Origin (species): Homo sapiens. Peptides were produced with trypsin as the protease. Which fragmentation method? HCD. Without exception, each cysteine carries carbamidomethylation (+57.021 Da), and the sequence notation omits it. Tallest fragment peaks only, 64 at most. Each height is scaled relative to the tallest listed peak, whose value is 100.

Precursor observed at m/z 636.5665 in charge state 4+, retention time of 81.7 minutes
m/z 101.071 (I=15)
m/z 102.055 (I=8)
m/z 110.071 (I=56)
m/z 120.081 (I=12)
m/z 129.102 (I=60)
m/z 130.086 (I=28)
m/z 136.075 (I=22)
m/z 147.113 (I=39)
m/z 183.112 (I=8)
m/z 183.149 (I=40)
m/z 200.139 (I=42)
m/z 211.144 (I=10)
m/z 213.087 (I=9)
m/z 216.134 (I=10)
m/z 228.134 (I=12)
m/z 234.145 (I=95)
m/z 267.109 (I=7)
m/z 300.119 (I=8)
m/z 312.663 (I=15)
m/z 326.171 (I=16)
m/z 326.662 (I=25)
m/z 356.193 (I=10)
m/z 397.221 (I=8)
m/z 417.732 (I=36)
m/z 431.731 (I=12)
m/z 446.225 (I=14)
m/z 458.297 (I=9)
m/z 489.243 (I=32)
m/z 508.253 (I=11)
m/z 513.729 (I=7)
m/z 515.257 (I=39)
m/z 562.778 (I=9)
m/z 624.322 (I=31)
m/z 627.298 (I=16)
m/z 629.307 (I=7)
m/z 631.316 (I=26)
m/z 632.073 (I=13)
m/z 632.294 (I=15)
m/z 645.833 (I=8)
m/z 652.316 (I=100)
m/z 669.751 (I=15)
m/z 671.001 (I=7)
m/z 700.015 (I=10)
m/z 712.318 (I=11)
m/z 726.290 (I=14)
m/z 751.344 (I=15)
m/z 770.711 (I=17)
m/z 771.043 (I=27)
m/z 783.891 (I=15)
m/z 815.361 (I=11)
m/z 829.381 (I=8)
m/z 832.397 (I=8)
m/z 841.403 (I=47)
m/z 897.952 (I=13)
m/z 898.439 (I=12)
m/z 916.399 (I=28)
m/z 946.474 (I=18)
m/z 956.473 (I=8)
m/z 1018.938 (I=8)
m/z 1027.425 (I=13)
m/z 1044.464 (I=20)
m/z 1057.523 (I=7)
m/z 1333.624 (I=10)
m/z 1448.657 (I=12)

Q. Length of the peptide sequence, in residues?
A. Its length is 22 residues.

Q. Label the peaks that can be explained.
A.
- 147.113: y1 +K
- 234.145: y2 +S
- 446.225: y4 +PD
- 645.833: y12^2+
- 783.891: y14^2+ +FE
- 841.403: y15^2+ +D
- 897.952: y16^2+ +I
- 946.474: y17^2+ +P
- 631.316: y17^3+
- 515.257: b4
- 652.316: b5 +H
- 326.662: b5^2+
- 431.731: b7^2+ +PI
- 489.243: b8^2+ +D
- 562.778: b9^2+ +F
- 627.298: b10^2+ +E
- 671.001: b17^3+
- 700.015: b18^3+ +S
- 770.711: b20^3+ +PD
- 129.102: y1-H2O
- 130.086: y1-NH3
- 216.134: y2-H2O
- 832.397: y15-H2O^2+
- 624.322: a5
- 183.149: int. PI-CO
- 211.144: int. PI
- 213.087: int. PD
- 300.119: int. SPD
- 326.171: int. PID
- 101.071: imm Q
- 102.055: imm E
- 110.071: imm H
- 120.081: imm F
- 771.043: b20^3+ isotope

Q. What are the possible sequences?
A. RETQHPIDFETSLQRTASPDSK - high, 99%